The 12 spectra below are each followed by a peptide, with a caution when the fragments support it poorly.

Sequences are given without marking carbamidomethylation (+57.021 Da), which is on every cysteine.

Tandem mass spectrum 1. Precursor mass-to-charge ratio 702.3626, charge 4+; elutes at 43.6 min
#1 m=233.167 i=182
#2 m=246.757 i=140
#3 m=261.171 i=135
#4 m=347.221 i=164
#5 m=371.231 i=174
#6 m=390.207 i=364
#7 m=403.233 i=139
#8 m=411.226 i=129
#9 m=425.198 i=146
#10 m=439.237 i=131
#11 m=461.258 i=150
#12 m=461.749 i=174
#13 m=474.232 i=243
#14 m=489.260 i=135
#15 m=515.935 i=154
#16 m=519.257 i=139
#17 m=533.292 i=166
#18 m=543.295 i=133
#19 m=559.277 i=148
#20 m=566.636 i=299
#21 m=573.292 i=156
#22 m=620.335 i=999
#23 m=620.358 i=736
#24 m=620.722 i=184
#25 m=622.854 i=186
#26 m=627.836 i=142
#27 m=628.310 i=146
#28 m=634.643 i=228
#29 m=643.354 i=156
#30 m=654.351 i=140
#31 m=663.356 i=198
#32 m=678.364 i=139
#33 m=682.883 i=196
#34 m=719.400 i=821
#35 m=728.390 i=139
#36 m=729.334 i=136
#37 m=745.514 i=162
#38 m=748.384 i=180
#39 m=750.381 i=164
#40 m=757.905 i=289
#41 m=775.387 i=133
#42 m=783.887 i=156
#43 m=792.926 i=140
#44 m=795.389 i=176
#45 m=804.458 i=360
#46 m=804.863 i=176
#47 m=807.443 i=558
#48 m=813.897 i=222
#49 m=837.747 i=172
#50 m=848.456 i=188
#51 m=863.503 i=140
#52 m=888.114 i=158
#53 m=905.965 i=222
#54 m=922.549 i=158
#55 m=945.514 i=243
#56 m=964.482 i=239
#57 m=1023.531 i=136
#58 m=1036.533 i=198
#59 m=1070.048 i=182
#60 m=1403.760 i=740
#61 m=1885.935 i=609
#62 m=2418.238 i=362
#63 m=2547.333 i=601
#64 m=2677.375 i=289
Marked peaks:
533.292	y4
620.335	y5 +S
719.400	y6 +V
461.258	y8++ +TT
1036.533	y9 +D
783.887	y15++
390.207	b3 +LFE
1885.935	b17
775.387	y15-NH3++
1070.048	y20-H2O++
519.257	b4-H2O
748.384	b13-H2O++
848.456	b15-H2O++
233.167	a2
371.231	int LEK
Possible sequences:
1. LFEFLEKPHVTGDVTGDTTVSEKEK (probable, 90%)

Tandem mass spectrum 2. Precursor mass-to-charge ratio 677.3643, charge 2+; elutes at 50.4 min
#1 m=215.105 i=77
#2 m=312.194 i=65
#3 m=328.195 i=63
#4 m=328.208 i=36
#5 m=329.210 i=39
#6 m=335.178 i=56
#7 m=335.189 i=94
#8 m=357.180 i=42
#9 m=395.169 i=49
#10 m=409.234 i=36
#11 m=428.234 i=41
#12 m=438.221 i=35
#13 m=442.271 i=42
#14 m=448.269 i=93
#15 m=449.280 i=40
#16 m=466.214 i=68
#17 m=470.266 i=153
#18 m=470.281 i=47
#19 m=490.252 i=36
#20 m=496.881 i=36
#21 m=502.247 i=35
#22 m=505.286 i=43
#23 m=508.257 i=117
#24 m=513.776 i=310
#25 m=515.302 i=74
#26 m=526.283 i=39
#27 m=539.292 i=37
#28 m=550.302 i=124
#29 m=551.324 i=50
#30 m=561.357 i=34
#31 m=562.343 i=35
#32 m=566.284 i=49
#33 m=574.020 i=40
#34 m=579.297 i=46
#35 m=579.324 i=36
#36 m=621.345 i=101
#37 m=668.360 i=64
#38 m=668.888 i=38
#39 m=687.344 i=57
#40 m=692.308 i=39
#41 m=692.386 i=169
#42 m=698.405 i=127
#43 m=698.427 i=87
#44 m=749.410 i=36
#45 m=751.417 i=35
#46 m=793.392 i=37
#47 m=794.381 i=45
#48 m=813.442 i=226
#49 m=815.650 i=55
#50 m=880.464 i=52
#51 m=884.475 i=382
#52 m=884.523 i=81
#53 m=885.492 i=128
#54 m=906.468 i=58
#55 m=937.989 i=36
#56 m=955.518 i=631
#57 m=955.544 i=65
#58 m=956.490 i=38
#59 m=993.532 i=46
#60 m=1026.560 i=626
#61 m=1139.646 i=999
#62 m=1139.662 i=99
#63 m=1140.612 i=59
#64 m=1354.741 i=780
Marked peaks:
335.178	y3 +GMK
448.269	y4 +I
561.357	y5 +L
698.405	y6 +H
813.442	y7 +D
884.475	y8 +A
955.518	y9 +A
1026.560	y10 +A
513.776	y10++
1139.646	y11 +L
215.105	b2 +DV
328.195	b3 +L
470.266	b5 +AA
793.392	b8 +ADH
906.468	b9 +L
442.271	a5
668.360	precursor-H2O++
395.169	int AADH
Possible sequences:
1. DVLAAADHLIGMK (secure, 99%)

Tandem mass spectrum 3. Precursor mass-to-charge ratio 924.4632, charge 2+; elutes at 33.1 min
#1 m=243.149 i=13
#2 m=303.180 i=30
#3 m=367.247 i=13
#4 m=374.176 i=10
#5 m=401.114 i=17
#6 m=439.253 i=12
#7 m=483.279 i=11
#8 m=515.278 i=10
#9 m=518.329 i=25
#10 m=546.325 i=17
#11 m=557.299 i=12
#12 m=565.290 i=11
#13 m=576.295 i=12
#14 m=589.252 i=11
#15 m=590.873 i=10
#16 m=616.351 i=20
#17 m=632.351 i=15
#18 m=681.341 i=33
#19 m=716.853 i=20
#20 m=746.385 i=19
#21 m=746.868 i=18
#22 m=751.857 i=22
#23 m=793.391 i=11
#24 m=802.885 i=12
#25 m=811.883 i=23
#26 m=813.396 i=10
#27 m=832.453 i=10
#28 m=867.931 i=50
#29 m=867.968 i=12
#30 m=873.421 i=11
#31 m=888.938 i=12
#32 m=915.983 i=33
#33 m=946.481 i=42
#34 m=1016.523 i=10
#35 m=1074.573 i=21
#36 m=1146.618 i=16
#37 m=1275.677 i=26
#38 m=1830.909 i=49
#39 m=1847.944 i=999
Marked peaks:
303.180	y2 +QR
632.351	y5 +DTL
946.481	y8 +NEA
1074.573	y9 +K
681.341	y12++ +SEA
746.868	y13++ +M
867.931	y15++ +LE
1016.523	b9
716.853	b13++
802.885	y14-NH3++
1847.944	precursor
Possible sequences:
1. LLEMSEAKNEADTLQR (probable, 90%)

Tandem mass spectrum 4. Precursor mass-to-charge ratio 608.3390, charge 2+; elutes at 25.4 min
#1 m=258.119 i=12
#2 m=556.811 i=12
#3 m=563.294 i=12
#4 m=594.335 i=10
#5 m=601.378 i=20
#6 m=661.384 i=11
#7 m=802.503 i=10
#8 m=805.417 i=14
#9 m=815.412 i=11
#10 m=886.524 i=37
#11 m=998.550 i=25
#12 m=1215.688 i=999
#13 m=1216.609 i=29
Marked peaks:
601.378	y5
886.524	y7 +ER
Possible sequences:
1. SLEEREALLR (uncertain, 60%)

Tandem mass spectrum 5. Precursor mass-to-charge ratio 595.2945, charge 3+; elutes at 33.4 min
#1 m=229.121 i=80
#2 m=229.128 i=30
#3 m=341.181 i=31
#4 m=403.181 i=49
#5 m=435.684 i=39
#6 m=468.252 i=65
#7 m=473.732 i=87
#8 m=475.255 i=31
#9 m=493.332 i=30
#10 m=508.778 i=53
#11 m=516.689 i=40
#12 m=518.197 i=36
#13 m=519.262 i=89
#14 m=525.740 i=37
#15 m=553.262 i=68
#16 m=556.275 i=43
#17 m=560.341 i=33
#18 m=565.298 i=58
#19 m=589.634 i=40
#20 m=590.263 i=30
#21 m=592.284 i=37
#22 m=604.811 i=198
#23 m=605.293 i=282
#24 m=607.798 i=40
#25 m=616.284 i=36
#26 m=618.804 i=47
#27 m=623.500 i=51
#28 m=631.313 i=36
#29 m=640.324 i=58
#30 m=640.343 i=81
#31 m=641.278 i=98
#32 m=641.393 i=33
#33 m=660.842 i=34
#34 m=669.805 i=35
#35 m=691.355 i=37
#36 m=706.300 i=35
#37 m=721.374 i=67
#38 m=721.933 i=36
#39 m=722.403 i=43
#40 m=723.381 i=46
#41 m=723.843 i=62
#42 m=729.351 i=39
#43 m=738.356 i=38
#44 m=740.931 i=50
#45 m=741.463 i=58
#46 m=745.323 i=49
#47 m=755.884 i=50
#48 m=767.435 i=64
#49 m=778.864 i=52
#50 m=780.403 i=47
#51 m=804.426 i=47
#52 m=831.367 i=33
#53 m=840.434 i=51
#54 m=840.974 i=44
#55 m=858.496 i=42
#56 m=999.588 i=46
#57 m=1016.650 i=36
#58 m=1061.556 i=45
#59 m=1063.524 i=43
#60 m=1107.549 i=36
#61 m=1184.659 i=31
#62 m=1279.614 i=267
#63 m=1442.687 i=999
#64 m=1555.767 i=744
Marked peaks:
1279.614	y10
1442.687	y11 +Y
1555.767	y12 +I
519.262	y12+++
229.121	b2 +DL
723.381	b6
631.313	y10-H2O++
Possible sequences:
1. DLIYAFDDRDKEQR (favoured, 80%)

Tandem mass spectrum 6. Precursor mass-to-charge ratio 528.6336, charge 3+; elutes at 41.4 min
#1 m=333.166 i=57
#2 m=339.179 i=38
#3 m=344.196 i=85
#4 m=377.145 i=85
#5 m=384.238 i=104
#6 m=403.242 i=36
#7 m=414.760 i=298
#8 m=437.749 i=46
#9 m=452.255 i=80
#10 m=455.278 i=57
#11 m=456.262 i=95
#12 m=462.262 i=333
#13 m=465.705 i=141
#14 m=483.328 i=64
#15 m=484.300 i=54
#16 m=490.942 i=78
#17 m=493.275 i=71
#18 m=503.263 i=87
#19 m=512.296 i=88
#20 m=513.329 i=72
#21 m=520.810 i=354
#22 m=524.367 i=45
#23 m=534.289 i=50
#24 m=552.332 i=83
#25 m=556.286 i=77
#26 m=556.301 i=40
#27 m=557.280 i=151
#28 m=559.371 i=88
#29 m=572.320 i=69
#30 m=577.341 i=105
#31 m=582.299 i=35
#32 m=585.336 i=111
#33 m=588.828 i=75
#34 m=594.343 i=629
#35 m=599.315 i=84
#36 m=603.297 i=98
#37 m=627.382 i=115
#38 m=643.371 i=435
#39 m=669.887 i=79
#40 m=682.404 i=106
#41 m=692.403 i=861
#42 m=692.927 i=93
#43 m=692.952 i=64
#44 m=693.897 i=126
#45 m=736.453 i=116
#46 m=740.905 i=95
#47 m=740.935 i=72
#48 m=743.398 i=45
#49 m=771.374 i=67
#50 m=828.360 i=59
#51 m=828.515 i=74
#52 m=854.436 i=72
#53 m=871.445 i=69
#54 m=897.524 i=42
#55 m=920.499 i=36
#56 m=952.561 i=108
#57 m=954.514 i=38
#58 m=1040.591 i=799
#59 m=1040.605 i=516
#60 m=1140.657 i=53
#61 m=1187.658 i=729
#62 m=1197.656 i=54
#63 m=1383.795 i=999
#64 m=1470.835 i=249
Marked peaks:
828.515	y7
414.760	y7++
1040.591	y9 +PD
520.810	y9++
1187.658	y10 +F
594.343	y10++
1383.795	y12 +PV
692.403	y12++
1470.835	y13 +S
512.296	y9-NH3++
585.336	y10-H2O++
384.238	int NRL
556.286	int PVFPD
Possible sequences:
1. ISPVFPDNRLQIGK (probable, 90%)

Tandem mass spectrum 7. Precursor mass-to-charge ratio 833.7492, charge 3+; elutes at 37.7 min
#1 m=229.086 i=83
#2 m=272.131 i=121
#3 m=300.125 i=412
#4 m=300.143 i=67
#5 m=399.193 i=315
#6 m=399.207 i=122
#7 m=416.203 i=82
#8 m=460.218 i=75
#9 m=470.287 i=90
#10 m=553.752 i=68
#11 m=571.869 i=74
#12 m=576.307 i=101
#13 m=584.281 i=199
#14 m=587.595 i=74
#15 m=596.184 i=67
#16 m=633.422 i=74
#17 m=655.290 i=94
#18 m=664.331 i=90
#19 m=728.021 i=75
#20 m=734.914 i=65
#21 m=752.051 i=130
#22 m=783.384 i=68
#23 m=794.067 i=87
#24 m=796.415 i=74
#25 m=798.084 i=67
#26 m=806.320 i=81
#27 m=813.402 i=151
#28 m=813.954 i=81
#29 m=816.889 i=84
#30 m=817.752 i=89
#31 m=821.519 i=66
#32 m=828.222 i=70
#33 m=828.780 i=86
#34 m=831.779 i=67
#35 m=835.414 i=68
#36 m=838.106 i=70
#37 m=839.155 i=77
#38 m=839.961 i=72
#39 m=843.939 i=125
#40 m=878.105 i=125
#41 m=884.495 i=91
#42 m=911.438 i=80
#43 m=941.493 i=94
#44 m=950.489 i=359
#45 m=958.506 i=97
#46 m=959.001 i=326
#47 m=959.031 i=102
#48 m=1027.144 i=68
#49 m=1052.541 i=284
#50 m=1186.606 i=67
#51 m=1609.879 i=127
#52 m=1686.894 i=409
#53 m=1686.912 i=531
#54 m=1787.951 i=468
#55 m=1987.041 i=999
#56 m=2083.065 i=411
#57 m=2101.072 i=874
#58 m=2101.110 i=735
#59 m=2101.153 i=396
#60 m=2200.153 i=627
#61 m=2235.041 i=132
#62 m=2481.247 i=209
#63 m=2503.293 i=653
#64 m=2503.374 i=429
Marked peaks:
1686.894	y14
843.939	y14++
1787.951	y15 +T
958.506	y16++ +Q
1987.041	y17 +A
2101.072	y18 +N
2200.153	y19 +V
229.086	b2 +[+42.0106]-AD
300.125	b3 +A
399.193	b4 +V
584.281	b6 +NA
2083.065	y18-H2O
272.131	a3
Possible sequences:
1. [+42.0106]-ADAVNAQTPSLSEQYHLEKEVK (probable, 90%)

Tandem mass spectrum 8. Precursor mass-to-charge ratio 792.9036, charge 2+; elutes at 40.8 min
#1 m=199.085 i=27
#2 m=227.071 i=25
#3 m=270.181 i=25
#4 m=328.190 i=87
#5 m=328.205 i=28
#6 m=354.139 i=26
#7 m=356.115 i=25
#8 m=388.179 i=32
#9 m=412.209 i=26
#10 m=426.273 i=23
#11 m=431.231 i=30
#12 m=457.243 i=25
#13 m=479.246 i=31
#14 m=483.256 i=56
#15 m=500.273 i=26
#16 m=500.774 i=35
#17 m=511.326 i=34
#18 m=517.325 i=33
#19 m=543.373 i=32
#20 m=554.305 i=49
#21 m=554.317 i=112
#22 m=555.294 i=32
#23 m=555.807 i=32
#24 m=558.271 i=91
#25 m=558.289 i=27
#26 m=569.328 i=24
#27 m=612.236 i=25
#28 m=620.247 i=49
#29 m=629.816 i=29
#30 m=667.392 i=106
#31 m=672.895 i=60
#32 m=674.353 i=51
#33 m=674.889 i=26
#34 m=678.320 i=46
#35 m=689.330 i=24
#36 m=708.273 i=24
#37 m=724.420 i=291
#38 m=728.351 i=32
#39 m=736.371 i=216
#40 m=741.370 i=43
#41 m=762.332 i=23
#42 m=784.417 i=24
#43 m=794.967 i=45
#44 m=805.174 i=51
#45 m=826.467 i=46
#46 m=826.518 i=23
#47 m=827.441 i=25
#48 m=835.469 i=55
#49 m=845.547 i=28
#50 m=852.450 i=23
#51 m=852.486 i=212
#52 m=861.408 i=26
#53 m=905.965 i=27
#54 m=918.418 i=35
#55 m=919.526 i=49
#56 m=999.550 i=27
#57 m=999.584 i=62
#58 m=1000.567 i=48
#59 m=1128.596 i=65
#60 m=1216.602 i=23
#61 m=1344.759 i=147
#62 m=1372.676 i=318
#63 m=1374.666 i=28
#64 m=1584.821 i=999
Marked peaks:
554.305	y4
667.392	y5 +I
724.420	y6 +G
852.486	y7 +Q
999.550	y8 +F
500.273	y8++
1128.596	y9 +E
1372.676	y11 +DE
736.371	y12++ +V
328.190	b3 +LVD
457.243	b4 +E
861.408	b7 +EFQ
918.418	b8 +G
678.320	y11-NH3++
1584.821	precursor
Possible sequences:
1. LVDEEFQGIEHLR (secure, 99%)

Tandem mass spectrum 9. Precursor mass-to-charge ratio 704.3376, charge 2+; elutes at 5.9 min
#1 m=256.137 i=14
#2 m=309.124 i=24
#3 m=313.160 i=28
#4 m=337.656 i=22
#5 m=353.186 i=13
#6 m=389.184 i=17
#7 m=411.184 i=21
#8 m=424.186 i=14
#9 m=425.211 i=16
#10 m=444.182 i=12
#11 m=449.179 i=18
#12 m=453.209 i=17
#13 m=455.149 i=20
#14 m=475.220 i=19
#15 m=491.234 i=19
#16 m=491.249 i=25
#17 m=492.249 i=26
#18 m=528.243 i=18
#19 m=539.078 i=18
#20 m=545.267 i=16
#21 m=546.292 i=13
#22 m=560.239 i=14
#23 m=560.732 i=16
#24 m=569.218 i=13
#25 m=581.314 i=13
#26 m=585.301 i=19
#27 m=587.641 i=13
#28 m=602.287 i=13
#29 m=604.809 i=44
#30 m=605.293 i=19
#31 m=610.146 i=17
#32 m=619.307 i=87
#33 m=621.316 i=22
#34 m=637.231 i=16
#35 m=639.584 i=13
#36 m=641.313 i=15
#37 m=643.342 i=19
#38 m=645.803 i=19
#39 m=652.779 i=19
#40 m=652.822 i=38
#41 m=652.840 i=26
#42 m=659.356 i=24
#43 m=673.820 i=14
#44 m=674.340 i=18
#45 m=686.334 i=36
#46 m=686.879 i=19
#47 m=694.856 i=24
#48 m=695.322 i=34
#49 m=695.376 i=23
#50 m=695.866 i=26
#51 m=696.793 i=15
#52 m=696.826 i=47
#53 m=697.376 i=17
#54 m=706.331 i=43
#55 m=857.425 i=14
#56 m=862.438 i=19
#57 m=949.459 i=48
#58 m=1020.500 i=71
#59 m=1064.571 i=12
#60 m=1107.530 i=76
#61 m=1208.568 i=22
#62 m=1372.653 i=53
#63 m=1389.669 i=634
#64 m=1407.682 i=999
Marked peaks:
491.234	y4
619.307	y5 +Q
862.438	y7 +DK
949.459	y8 +S
1020.500	y9 +A
1107.530	y10 +S
1208.568	y11 +T
602.287	y5-NH3
545.267	y10-H2O++
528.243	b6-H2O
695.322	precursor-H2O++
1407.682	precursor
Possible sequences:
1. QATSASDKQGVCR (probable, 90%)

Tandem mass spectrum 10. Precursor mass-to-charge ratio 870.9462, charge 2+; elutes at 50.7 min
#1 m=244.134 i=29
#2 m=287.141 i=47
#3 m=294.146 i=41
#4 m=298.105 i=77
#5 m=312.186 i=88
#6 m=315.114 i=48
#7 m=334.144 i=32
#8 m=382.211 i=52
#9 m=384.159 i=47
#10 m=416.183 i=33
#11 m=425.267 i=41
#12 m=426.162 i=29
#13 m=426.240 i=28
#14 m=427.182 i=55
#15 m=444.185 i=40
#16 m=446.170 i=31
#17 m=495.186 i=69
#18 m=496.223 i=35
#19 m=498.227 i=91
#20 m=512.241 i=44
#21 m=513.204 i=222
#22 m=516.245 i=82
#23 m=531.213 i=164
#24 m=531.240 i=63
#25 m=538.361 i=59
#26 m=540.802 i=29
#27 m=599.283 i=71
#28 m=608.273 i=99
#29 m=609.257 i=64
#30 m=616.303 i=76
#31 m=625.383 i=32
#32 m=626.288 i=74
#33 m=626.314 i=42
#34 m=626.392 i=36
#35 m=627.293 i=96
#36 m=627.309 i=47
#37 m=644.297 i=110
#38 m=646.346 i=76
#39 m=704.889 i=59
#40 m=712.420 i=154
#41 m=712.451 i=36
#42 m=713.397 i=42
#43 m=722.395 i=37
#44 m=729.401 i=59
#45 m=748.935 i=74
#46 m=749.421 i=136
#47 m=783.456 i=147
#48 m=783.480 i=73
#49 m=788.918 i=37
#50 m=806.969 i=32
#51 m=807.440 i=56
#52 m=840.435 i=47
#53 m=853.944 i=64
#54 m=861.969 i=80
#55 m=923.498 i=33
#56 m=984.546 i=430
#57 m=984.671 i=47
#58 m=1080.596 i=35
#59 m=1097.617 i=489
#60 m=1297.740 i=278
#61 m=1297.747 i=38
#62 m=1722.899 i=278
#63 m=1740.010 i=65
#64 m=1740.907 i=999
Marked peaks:
312.186	y2 +HR
425.267	y3 +L
625.383	y5 +SL
712.420	y6 +S
783.456	y7 +A
984.546	y9 +NS
1097.617	y10 +I
1297.740	y12 +SI
713.397	y13++ +Q
531.213	b5
644.297	b6 +I
1080.596	y10-NH3
540.802	y10-NH3++
704.889	y13-NH3++
298.105	b3-H2O
426.162	b4-H2O
513.204	b5-H2O
626.288	b6-H2O
616.303	a6
1740.907	precursor
Possible sequences:
1. EDAQSIINSASSLLHR (secure, 99%)

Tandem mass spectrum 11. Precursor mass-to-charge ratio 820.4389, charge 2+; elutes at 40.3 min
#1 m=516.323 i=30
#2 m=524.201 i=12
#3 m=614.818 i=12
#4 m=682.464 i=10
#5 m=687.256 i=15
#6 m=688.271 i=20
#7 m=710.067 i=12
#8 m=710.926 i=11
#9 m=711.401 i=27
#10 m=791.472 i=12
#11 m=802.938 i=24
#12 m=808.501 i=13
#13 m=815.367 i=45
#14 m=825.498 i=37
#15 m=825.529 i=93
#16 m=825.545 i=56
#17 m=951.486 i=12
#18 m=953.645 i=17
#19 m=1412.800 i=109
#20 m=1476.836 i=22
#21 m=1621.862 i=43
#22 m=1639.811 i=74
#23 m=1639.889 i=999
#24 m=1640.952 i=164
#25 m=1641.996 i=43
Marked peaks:
516.323	y4
825.529	y7 +PIV
1476.836	y13
524.201	b5
687.256	b6 +Y
815.367	b7 +K
808.501	y7-NH3
1639.889	precursor
Possible sequences:
1. YGTSDYKPIVLIDR (probable, 90%)

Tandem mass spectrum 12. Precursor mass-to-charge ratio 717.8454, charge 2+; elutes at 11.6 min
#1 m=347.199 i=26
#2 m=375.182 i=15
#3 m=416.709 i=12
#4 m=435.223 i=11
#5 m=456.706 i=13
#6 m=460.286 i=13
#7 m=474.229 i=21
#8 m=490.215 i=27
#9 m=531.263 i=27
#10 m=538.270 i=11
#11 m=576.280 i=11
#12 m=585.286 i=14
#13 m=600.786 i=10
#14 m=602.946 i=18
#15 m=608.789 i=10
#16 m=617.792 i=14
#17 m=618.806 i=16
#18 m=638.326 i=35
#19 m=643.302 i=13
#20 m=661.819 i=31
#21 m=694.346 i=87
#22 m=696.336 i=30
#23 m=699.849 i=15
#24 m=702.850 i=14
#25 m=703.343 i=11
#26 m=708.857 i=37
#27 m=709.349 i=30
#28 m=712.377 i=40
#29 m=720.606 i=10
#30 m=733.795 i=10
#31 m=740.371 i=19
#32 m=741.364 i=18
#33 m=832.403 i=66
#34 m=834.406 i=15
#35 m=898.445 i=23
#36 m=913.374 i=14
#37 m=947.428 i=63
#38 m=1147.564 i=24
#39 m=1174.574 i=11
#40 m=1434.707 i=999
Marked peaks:
638.326	y6
832.403	y8 +HG
416.709	y8++
947.428	y9 +D
1147.564	y11 +SL
617.792	y12++ +S
740.371	b7
898.445	b9 +GT
608.789	y12-H2O++
585.286	b6-H2O
708.857	precursor-H2O++
709.349	precursor-NH3++
1434.707	precursor
Possible sequences:
1. LSSSLDHGTSSTSR (probable, 90%)

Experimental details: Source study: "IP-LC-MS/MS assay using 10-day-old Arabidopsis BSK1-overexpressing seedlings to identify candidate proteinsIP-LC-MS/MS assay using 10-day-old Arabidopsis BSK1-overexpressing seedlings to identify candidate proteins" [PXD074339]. Sample species: Arabidopsis thaliana. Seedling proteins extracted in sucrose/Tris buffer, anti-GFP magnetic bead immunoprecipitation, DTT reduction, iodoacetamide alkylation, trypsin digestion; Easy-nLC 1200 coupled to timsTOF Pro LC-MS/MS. Recorded for this sample: material: seedlings; time: 10 days; extract: anti-GFP immunoprecipitation. The enzyme used for digestion was trypsin. Instrument: timsTOF Pro; fragmentation: CID.